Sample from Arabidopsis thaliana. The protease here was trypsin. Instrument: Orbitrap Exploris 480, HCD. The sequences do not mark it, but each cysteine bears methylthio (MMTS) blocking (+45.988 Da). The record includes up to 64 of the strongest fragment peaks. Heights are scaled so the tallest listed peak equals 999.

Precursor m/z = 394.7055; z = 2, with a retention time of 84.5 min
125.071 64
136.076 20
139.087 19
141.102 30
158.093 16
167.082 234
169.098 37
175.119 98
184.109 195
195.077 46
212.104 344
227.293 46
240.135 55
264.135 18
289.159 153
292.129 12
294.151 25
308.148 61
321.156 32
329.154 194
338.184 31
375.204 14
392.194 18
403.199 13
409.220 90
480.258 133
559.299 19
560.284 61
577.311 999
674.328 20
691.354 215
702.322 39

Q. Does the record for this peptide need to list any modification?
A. No modifications to list.

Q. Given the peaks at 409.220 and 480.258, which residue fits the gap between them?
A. Spacing 71.038 -> alanine (A), residue mass 71.037.

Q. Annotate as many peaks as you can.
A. 175.119 [y(1)+]; 338.184 [y(2)+]; 409.220 [y(3)+]; 480.258 [y(4)+]; 577.311 [y(5)+]; 289.159 [y(5)++]; 691.354 [y(6)+]; 212.104 [b(2)+]; 158.093 [y(1)-NH3+]; 321.156 [y(2)-NH3+]; 392.194 [y(3)-NH3+]; 560.284 [y(5)-NH3+]; 674.328 [y(6)-NH3+]; 195.077 [b(2)-NH3+]; 292.129 [b(3)-NH3+]; 184.109 [a(2)+]; 141.102 [internal-PA-CO]; 169.098 [internal-PA]; 240.135 [internal-PAA]; 403.199 [internal-PAAY]; 136.076 [Y immonium]

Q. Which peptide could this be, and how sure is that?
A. PNPAAYR
Posterior probability: 99%